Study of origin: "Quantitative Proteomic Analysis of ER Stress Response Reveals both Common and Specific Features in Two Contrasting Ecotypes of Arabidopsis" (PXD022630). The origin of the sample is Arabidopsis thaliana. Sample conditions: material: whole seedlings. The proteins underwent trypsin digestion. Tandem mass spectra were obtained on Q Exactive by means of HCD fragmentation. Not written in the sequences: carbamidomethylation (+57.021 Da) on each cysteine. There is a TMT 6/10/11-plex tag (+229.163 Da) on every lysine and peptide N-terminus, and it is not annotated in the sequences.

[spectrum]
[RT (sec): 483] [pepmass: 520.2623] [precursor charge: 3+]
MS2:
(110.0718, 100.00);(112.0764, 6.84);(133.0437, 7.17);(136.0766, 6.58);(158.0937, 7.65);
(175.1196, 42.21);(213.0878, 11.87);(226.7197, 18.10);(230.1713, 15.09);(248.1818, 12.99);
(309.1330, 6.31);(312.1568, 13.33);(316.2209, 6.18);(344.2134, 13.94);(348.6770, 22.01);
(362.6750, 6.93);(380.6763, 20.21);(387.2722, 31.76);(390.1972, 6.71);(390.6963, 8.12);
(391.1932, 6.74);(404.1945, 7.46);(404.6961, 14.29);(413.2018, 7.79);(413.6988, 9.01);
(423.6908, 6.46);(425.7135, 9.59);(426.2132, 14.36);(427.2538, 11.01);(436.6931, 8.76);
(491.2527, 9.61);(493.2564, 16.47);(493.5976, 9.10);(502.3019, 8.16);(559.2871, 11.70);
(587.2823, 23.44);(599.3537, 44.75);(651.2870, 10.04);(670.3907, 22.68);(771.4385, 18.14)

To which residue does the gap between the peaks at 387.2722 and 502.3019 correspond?
The step is 115.0297; aspartate (D) has residue mass 115.0269 and matches it.

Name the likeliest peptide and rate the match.
NM[+15.9949]CHTAPDVLR, 90%

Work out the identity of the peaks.
y1 (175.1196), y3 (387.2722), y4 (502.3019), y5 (599.3537), y6 (670.3907), y7 (771.4385), b1 (344.2134), b2 (491.2527), b3 (651.2870), y1-NH3 (158.0937), b2-CH4SO (427.2538), b3-CH4SO (587.2823), a1 (316.2209), PD internal (213.0878), PDV internal (312.1568), imm(H) (110.0718), imm(C(cam)) (133.0437), intact tag (230.1713)

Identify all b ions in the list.
b1, b2 and b3.

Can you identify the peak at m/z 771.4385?
That peak, m/z 771.4385, is y7: the last 7 residues (TAPDVLR), charge 1+.